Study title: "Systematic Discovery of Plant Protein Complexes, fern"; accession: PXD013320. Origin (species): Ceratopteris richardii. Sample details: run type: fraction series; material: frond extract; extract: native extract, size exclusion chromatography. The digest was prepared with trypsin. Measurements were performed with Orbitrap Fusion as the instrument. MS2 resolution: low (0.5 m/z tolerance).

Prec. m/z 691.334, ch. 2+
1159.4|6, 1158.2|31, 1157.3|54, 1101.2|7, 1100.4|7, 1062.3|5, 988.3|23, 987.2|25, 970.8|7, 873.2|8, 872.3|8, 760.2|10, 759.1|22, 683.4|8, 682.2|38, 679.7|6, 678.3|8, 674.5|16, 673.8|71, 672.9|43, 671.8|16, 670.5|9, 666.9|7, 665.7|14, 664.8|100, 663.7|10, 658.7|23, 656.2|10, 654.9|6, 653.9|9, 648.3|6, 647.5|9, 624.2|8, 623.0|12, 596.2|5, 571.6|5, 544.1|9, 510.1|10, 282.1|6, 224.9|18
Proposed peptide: SHGIDLSTYSSSK
Estimated probability: 0.99
Other possibilities: n/a
PTMs: none
Chemical formula: C58H92N16O23
Explained intensity: 35%
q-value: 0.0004
Source protein: NAD-dependent epimerase/dehydratase domain-containing protein (KP509_25G030000, A0A8T2RR85)
Marked peaks:
* 759.1 = y_7
* 872.3 = y_8
* 987.2 = y_9
* 1100.4 = y_10
* 1157.3 = y_11
* 224.9 = b_2
* 282.1 = b_3
* 510.1 = b_5
* 623.0 = b_6
* 682.2 = precursor-H2O²⁺
* 760.2 = y_7+i
* 1158.2 = y_11+i